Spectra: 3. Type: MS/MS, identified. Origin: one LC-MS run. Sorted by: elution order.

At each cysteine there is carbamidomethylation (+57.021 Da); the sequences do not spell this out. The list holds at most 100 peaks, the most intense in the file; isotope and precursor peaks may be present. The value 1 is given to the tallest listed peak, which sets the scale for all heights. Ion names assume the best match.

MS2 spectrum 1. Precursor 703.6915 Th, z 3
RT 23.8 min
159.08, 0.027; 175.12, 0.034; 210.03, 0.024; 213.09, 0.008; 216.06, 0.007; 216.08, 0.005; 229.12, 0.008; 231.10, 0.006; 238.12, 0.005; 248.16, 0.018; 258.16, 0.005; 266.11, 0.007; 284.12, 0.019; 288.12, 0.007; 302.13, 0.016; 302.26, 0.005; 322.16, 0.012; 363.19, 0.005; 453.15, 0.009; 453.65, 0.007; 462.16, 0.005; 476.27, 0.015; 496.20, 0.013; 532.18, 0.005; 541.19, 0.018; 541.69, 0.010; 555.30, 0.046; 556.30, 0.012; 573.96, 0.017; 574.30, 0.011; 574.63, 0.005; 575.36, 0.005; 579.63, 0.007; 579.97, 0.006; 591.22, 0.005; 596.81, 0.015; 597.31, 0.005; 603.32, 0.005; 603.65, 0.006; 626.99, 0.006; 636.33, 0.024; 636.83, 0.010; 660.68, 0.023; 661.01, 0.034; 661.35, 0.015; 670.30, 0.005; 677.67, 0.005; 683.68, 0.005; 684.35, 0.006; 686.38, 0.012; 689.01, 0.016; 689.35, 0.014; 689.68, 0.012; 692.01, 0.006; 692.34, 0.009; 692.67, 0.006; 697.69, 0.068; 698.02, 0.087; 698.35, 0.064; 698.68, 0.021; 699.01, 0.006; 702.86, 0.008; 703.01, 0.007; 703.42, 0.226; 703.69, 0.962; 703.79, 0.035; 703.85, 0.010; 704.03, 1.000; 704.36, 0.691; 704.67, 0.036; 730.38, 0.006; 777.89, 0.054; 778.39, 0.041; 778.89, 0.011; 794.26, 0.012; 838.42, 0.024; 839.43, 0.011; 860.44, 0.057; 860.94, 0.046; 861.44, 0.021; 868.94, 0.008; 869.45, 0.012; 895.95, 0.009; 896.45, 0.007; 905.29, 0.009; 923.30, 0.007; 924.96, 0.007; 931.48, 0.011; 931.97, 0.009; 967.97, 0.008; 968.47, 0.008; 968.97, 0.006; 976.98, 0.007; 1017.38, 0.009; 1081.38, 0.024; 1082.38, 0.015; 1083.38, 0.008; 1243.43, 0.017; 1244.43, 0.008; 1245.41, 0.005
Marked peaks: y1 175.12, y5 555.30, y8 838.42, y11²⁺ 596.81, y15²⁺ 868.94, y16³⁺ 603.32, y18³⁺ 660.68, b2 231.10, b3 302.13, b11²⁺ 636.33, b14²⁺ 777.89, b18²⁺ 967.97, y13-NH3²⁺ 730.38, y15-NH3²⁺ 860.44, y16-NH3²⁺ 895.95, y17-NH3²⁺ 931.48, b2-H2O 213.09, b3-H2O 284.12, p-H2O³⁺ 697.69, p³⁺ 703.69, internal-TR 258.16, y5 M+1 556.30, y11²⁺ M+1 597.31, y16³⁺ M+1 603.65, b11²⁺ M+1 636.83, y18³⁺ M+1 661.01, y18³⁺ M+2 661.35, p-H2O³⁺ M+1 698.02, p-H2O³⁺ M+2 698.35, p-H2O³⁺ M+3 698.68, p³⁺ M+1 704.03, p³⁺ M+2 704.36, b14²⁺ M+1 778.39, b14²⁺ M+2 778.89, y15-NH3²⁺ M+1 860.94, y15-NH3²⁺ M+2 861.44, y15²⁺ M+1 869.45, y16-NH3²⁺ M+1 896.45, b18²⁺ M+1 968.47, b18²⁺ M+2 968.97
Interpretation: ETAAPYQRPTRPADGVHSR
Match confidence: 0.90

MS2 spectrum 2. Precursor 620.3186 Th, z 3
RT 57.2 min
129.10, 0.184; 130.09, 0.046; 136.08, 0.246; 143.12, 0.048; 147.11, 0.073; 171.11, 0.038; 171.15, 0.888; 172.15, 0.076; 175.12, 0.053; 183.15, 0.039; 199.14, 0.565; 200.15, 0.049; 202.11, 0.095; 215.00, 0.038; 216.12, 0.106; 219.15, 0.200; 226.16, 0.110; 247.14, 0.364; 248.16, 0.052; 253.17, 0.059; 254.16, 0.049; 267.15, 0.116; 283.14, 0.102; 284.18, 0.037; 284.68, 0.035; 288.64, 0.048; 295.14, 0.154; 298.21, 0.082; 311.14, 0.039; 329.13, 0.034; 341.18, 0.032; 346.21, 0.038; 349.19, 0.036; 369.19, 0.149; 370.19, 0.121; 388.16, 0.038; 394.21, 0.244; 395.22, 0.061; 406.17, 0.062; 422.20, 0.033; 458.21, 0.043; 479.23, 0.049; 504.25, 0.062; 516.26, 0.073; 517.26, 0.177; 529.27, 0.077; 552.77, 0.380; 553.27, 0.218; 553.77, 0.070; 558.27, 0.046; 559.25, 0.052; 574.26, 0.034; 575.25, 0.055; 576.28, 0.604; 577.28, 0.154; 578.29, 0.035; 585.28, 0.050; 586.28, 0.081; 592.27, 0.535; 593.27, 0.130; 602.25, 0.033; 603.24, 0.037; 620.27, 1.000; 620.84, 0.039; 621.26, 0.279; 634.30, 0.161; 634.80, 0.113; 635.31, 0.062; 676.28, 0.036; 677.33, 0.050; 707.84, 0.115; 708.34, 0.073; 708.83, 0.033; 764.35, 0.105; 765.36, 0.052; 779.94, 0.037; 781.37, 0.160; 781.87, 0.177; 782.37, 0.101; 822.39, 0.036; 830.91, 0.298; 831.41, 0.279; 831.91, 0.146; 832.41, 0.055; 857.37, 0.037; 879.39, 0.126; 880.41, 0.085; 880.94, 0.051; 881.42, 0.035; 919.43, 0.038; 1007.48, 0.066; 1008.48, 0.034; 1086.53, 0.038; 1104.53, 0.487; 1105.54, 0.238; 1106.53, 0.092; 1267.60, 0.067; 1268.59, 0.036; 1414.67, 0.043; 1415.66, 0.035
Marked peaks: y3 422.20, y4 479.23, y5 576.28, y5²⁺ 288.64, y6 677.33, y8 879.39, y9 1007.48, y9²⁺ 504.25, y10 1104.53, y10²⁺ 552.77, y11 1267.60, y11²⁺ 634.30, y12 1414.67, y12²⁺ 707.84, y13²⁺ 781.37, y14²⁺ 830.91, b2 199.14, b3 298.21, y1-H2O 143.12, y5-H2O 558.27, y10-H2O 1086.53, y14-NH3²⁺ 822.39, a2 171.15, internal-VF-CO 219.15, internal-PK 226.16, internal-VF 247.14, internal-FF-CO 267.15, internal-FY-CO 283.14, internal-FF 295.14, internal-FY 311.14, internal-PKD 341.18, internal-VVF 346.21, internal-VFF 394.21, internal-FFY 458.21, imm. Y 136.08, a2 M+1 172.15, b2 M+1 200.15, internal-VFF M+1 395.22, y10²⁺ M+1 553.27, y10²⁺ M+2 553.77, y5 M+1 577.28, y5 M+2 578.29, y11²⁺ M+1 634.80, y11²⁺ M+2 635.31, y12²⁺ M+1 708.34, y12²⁺ M+2 708.83, y13²⁺ M+1 781.87, y13²⁺ M+2 782.37, y14²⁺ M+1 831.41, y14²⁺ M+2 831.91, y14²⁺ M+3 832.41, y9 M+1 1008.48, y10 M+1 1105.54, y10 M+2 1106.53
Interpretation: VVVFFYPKDSTPGCTK[+14.0157]
Match confidence: 0.99

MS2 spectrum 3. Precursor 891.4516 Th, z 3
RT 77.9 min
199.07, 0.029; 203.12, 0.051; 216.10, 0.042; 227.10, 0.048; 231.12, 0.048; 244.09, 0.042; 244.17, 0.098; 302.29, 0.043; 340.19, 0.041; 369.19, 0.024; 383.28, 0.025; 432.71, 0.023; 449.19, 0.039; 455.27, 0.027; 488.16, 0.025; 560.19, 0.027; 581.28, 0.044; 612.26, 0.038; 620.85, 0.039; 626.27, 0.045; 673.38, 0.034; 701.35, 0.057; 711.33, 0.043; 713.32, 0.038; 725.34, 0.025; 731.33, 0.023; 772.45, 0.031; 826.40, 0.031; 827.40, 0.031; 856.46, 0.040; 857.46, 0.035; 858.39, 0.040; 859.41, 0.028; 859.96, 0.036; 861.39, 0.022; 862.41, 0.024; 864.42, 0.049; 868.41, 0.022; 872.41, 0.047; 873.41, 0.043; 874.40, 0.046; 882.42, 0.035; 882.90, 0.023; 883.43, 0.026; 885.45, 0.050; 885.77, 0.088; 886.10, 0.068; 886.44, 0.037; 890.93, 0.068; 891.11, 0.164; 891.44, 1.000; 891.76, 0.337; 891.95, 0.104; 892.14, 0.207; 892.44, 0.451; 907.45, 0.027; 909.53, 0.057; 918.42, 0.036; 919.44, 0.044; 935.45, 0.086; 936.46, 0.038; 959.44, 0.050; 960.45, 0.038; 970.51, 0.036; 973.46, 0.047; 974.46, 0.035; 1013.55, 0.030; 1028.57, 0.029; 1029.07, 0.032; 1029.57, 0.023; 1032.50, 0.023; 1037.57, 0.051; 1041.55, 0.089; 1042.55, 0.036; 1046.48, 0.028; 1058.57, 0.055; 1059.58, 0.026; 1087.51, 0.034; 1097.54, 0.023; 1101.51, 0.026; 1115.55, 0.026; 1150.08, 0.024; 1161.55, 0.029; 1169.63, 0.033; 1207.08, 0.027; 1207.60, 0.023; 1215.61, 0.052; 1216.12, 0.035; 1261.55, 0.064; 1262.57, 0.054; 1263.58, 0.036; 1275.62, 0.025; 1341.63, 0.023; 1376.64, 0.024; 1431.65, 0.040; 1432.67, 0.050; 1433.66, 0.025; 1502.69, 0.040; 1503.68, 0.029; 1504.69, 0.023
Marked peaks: y6 673.38, y7 772.45, y8 909.53, y8²⁺ 455.27, y9 1037.57, y18²⁺ 1028.57, b2 244.09, b4 488.16, b15²⁺ 882.42, b20²⁺ 1150.08, b21²⁺ 1207.08, a2 216.10, p-H2O³⁺ 885.45, p-NH3³⁺ 885.77, p-NH3³⁺ M+1 886.10, p-NH3³⁺ M+2 886.44, y18²⁺ M+1 1029.07, y18²⁺ M+2 1029.57, b21²⁺ M+1 1207.60
Interpretation: NEDEEATEKLYTLVQHVEVANIK
Match confidence: 0.90

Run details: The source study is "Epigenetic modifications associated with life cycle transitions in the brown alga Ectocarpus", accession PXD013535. The sample analysed here came from Ectocarpus siliculosus. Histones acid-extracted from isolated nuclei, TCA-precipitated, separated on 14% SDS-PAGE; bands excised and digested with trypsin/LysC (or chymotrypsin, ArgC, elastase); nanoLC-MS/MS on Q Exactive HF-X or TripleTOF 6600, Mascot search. Recorded for this sample: strain: Ec32; material: histones from isolated nuclei; extract: acid-extracted histones, SDS-PAGE gel band, protease digest. Digestion of the proteins employed trypsin. Spectra were recorded on Q Exactive HF-X using HCD fragmentation.